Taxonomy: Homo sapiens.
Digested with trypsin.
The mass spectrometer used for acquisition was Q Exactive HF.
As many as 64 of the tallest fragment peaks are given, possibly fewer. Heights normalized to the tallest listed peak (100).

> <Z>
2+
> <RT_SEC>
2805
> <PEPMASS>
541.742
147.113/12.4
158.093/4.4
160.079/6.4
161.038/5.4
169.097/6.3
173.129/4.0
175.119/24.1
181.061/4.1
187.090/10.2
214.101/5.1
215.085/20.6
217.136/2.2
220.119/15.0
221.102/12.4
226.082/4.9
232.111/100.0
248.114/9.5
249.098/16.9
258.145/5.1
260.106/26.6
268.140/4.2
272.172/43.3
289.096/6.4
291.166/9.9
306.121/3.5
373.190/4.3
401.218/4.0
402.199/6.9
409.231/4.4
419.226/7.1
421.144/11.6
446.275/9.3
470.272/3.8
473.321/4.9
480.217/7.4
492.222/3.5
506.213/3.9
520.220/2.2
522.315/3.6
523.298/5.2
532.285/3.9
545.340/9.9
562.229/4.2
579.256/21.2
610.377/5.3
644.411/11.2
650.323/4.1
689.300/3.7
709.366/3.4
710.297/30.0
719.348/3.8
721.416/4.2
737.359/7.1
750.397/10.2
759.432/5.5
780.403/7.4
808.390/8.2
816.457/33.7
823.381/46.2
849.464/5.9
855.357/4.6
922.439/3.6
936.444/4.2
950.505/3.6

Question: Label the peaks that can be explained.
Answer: y1 +K (147.11), y3 +GS (291.17), y4 +Q (419.23), y5 +C[Carbamidomethyl] (579.26), y6 +M (710.30), y7 +I (823.38), y8 +V (922.44), b2 +C[Carbamidomethyl]V (260.11), b3 +I (373.19), y4-H2O (401.22), y4-NH3 (402.20), y5-NH3 (562.23), a2 (232.11), internal C[Carbamidomethyl]Q (289.10)

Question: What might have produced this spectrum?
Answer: C[Carbamidomethyl]VIMC[Carbamidomethyl]QGSK
Est. probability: 0.99

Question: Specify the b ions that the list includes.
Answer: b2 and b3.

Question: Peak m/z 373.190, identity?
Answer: Peak m/z 373.190 -> b3: the first 3 residues (CVI), charge 1+.

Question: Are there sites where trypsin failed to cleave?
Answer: Zero missed sites.